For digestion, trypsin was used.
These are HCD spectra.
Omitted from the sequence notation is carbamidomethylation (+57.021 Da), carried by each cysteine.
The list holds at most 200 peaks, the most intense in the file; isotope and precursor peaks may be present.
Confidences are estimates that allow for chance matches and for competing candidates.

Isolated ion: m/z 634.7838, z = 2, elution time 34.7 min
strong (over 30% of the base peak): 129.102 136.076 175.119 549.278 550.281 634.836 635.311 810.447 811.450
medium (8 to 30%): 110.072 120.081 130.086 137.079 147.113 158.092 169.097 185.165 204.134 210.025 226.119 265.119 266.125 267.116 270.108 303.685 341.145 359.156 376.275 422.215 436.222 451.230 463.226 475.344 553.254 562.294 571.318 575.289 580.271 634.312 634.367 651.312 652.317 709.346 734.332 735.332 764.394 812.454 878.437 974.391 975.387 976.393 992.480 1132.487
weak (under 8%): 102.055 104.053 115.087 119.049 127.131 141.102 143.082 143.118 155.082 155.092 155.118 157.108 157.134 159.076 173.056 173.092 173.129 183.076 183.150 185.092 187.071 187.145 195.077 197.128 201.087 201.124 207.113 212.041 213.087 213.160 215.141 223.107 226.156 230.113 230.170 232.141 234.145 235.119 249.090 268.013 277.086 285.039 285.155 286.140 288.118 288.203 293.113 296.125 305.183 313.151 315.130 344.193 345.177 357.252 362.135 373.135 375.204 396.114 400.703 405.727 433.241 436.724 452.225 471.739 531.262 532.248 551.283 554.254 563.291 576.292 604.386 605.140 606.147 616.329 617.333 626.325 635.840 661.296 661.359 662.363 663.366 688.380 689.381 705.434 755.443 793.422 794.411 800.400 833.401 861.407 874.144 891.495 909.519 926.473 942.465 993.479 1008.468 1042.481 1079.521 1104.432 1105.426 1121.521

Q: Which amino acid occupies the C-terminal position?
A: It is arginine (R).

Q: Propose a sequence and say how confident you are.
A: M[Oxidation]ENNLAEFER
Estimated confidence: 99%

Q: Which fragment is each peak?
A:
- y1, 175.119
- y5, 651.312
- y8, 992.480
- y5 iso1, 652.317
- y6, 764.394
- y4, 580.271
- y7, 878.437
- y3, 451.230
- imm(F), 120.081
- y1-NH3, 158.092
- y9, 1121.521
- a2, 249.090
- b5-CH4SO, 554.254
- y7-NH3, 861.407
- y1-H2O, 157.108
- y8 iso1, 993.479
- imm(E), 102.055
- imm(M), 104.053
- b2-CH4SO, 213.087
- b2, 277.086

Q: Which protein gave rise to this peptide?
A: HAUS augmin-like complex subunit 8 (HAUS8, Q9BT25, Homo sapiens), residues 163 to 172.

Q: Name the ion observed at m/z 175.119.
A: m/z 175.119 is due to y1, that is, the last residue (R), charge 1+.

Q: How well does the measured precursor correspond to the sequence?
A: Using the theoretical m/z of 634.7824, one obtains an error of +2.2 ppm.